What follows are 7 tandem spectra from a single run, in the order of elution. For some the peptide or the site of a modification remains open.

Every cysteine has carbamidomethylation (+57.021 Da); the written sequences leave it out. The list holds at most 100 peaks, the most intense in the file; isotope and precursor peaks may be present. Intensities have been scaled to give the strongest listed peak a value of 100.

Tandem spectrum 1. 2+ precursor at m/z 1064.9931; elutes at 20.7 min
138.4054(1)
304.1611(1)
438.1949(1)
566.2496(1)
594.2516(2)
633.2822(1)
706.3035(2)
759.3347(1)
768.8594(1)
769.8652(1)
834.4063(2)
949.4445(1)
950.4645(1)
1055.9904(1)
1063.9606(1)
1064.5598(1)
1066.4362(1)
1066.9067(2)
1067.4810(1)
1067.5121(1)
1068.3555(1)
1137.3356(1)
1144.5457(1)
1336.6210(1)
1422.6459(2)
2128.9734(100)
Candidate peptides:
#1 SAGYSGAISSSNVNKTEGDER	90%
Error: +2.2 ppm
Taxon: Flavobacterium johnsoniae
Observed mass: 2127.972 Da
Order taken from the database: S1-A7, S9-K15, T16-D19, E20-R21
Identified fragments: 304.16 y2; 594.25 b7; 706.30 y6; 1055.99 parent-H2O(2+); 1422.65 y13; 2128.97 parent

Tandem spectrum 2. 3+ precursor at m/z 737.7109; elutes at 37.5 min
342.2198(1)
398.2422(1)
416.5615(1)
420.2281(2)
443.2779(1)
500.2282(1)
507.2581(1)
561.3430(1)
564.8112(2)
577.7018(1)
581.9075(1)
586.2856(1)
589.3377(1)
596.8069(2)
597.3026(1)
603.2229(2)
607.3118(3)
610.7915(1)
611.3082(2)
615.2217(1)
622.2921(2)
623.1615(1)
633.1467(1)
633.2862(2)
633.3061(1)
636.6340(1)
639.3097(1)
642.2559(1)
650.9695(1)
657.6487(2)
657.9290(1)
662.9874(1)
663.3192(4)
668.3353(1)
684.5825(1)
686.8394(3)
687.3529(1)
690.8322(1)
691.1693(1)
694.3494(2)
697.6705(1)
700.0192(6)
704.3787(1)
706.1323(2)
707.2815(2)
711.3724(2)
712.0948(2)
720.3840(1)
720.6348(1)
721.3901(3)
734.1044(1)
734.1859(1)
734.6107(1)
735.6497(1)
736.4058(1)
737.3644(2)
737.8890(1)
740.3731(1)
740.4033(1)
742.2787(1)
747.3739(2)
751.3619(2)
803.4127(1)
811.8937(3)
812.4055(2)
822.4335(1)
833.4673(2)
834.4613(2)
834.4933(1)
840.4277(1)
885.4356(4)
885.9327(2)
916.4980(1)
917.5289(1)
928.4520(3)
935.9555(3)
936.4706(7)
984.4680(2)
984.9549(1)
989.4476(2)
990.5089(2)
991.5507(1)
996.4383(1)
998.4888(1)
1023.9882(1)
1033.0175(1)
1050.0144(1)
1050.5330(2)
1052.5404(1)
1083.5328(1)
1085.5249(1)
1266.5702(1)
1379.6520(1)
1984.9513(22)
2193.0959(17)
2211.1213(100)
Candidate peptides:
#1 ILNTFNHENHGTLITSNSAK	99%
Error: +1.3 ppm
Observed mass: 2210.111 Da
Order taken from the database: N6-H7, E8-N9, T15-A19
Identified fragments: 500.23 int TFNH; 561.34 a5; 564.81 y11(2+); 589.34 b5; 607.31 y6; 610.79 b10(2+); 639.31 b11(2+); 700.02 y19(3+); 720.38 y7; 811.89 y15(2+); 822.43 b7-H2O; 833.47 y8; 840.43 b7; 885.44 y16(2+); 885.93 y16(2+) isotope; 916.50 y9-H2O; 935.96 y17(2+); 984.47 y18-NH3(2+); 991.55 y10; 1023.99 b19-H2O(2+); 1033.02 b19(2+); 1083.53 b9; 1984.95 y18; 2211.12 parent

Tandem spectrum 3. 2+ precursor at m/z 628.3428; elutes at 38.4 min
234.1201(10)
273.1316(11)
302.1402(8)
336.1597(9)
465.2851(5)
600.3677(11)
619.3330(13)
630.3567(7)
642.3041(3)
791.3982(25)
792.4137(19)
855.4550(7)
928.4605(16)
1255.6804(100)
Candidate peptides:
#1 ITIHYPEQVR	60%
Observed mass: 1254.671 Da
Identified fragments: 465.29 b4; 619.33 parent-H2O(2+); 791.40 y6; 928.46 y7; 1255.68 parent

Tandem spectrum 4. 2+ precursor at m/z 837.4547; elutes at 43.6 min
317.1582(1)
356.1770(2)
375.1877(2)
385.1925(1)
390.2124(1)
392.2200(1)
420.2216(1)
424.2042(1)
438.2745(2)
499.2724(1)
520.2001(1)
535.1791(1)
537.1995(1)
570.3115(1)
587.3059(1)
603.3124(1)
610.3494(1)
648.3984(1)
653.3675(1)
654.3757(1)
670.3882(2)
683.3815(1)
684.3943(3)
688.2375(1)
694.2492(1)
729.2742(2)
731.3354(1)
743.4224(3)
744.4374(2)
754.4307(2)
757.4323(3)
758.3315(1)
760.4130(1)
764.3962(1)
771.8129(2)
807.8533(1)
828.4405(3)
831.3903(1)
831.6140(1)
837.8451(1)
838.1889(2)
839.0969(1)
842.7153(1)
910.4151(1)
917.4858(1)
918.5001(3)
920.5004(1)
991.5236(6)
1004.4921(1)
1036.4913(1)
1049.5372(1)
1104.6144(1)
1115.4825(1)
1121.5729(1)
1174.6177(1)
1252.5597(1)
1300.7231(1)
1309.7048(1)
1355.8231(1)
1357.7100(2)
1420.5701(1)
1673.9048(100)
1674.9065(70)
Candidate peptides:
#1 MGKGPVIAYSPAIQNK	90%
Error: -1.3 ppm
Observed mass: 1672.895 Da
Order taken from the database: M1-G2, P5-V6, P11-N15
Identified fragments: 317.16 b3; 356.18 b4-H2O; 570.31 b6; 653.37 y6-NH3; 670.39 y6; 683.38 b7; 743.42 y14(2+); 754.43 b8; 757.43 y7; 764.40 b15(2+); 828.44 parent-H2O(2+); 917.49 b9; 920.50 y8; 991.52 y9; 1104.61 y10; 1300.72 y12; 1673.90 parent; 1674.91 parent isotope

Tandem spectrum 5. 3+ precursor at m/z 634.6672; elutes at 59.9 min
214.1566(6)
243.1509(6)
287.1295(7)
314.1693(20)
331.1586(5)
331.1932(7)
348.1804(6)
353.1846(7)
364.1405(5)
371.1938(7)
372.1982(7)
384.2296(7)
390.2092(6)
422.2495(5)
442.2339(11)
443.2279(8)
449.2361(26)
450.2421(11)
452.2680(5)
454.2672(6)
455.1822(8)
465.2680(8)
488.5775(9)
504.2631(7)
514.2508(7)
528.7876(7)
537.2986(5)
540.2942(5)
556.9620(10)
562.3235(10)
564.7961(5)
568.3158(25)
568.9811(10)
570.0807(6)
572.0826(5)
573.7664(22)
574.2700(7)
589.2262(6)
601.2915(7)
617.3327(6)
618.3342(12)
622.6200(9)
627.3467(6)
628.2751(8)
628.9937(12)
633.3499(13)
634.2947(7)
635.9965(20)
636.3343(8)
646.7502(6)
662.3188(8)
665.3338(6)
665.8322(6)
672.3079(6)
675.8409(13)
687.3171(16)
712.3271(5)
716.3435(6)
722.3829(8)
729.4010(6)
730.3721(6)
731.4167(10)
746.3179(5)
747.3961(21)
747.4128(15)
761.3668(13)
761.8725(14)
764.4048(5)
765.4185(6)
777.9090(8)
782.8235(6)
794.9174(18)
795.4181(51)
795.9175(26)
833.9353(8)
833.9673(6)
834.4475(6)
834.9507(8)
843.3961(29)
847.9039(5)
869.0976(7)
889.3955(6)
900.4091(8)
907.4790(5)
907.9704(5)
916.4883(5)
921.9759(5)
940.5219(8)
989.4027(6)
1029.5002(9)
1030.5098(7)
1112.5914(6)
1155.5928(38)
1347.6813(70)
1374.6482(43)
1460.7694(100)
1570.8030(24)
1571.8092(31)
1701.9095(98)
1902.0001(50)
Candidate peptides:
#1 AELQLSDRELNALTNSK	99%
Error: -3.0 ppm
Taxon: Flavobacterium johnsoniae
Observed mass: 1900.980 Da
Order taken from the database: A1-E2, S6-L10, N11-A12, N15-K17
Identified fragments: 314.17 b3; 331.16 y3-NH3; 353.18 int ELQ-H2O; 371.19 int ELQ; 442.23 b4; 449.24 y4; 450.24 y4 isotope; 537.30 b5-H2O; 562.32 y5; 564.80 y10-NH3(2+); 628.99 parent-NH3(3+); 662.32 b12-NH3(2+); 665.33 y12-H2O(2+); 665.83 y12-H2O(2+) isotope; 722.38 y13-NH3(2+); 729.40 y7-H2O; 730.37 y7-NH3; 747.40 y7; 777.91 b14(2+); 794.92 y14(2+); 907.48 y16-NH3(2+); 1155.59 b10; 1347.68 y12; 1460.77 y13; 1570.80 y14-H2O; 1571.81 y14-NH3; 1701.91 y15; 1902.00 parent
Further peaks fit a co-eluting peptide: TNYFIDDEHFINQSR (3+, m/z 633.63): 390.21 y3; 617.33 y5; 764.40 y6; 1030.51 y8

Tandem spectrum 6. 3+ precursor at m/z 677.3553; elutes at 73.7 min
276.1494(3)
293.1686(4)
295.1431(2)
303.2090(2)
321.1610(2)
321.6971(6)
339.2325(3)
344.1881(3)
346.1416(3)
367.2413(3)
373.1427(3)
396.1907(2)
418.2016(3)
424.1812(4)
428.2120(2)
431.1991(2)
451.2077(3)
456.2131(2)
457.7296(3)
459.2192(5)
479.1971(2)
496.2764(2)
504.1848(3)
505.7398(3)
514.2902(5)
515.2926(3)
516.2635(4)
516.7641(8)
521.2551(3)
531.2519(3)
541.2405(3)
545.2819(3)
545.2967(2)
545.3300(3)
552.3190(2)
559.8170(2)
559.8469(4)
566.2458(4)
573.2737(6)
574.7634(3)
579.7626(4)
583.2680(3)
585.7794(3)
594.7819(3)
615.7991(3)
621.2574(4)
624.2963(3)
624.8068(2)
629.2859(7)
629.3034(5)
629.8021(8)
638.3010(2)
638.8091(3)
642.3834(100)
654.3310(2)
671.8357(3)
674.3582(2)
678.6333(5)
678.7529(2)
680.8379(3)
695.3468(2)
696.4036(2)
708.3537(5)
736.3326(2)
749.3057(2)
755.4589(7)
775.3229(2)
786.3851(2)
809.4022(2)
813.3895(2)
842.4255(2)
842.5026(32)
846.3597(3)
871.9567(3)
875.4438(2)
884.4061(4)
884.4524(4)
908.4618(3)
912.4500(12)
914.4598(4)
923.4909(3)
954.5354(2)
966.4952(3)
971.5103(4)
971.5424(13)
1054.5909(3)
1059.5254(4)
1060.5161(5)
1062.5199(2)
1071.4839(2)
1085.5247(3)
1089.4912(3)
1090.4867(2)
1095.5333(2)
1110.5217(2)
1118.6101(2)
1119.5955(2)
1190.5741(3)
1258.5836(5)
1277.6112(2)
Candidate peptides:
#1 VSTKEYGFFESIPVGLEK	99%
Error: +1.6 ppm
Observed mass: 2029.044 Da
Order taken from the database: V1-T3, K4-E5, G7-F8, V14-K18
Identified fragments: 295.14 int FF; 321.70 y6(2+); 496.28 int PVGLE; 521.26 b9-H2O(2+); 545.30 b5; 545.33 y5; 559.82 y10(2+); 585.78 b10-H2O(2+); 594.78 b10(2+); 629.29 b11-H2O(2+); 638.30 b11(2+); 642.38 y6; 708.35 b6; 755.46 y7; 842.50 y8; 871.96 y15(2+); 884.45 a8; 912.45 b8; 971.54 y9; 1059.53 b9; 1118.61 y10; 1258.58 b11-NH3

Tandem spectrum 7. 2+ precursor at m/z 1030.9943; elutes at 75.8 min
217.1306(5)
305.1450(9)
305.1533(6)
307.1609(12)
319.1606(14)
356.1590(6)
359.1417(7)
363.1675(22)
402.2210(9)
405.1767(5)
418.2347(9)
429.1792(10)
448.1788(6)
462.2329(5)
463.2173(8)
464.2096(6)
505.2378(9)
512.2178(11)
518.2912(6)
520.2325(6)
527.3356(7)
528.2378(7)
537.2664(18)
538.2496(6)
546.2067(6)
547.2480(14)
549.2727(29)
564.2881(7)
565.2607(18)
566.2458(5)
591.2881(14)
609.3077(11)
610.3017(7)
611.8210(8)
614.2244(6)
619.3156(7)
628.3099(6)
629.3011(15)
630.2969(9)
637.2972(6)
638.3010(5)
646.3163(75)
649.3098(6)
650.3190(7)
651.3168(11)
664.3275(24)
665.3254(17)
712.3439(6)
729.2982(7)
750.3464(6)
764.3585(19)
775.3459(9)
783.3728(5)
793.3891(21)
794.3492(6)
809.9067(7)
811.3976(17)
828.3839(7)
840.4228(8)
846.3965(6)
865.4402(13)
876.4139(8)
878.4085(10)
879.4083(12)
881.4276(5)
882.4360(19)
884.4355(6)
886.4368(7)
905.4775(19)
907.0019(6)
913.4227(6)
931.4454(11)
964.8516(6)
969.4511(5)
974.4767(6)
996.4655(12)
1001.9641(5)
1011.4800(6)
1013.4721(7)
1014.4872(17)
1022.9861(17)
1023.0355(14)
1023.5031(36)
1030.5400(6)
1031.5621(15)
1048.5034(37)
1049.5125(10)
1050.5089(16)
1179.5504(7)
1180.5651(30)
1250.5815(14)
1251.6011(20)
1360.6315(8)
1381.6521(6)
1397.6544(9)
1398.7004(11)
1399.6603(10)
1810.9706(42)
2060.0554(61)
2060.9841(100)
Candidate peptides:
#1 TTSQFVFAMGLNNTMVDGK	99%
Error: +1.6 ppm
Taxon: Flavobacterium johnsoniae
Observed mass: 2059.974 Da
Order taken from the database: T1-S3, Q4-F5, G10-L11, D17-K19
Identified fragments: 319.16 y3; 363.17 int SQF; 418.23 y4; 462.23 int SQFV; 537.27 a5; 547.25 b5-H2O; 549.27 y5; 565.26 b5; 646.32 b6-H2O; 650.32 y6; 664.33 b6; 665.33 b6 isotope; 764.36 y7; 793.39 b7-H2O; 811.40 b7; 878.41 y8; 882.44 b8; 886.44 y16(2+); 974.48 y9-NH3; 996.47 b9-NH3; 1013.47 b9; 1048.50 y10; 1049.51 y10 isotope; 1179.55 y11; 1250.58 y12; 1397.65 y13; 2060.98 parent

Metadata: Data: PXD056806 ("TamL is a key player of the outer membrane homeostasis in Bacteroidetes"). Derived from Flavobacterium johnsoniae. Sample details: medium: CYE medium. Enzymatic digestion was performed using trypsin. Instrument | timsTOF Pro.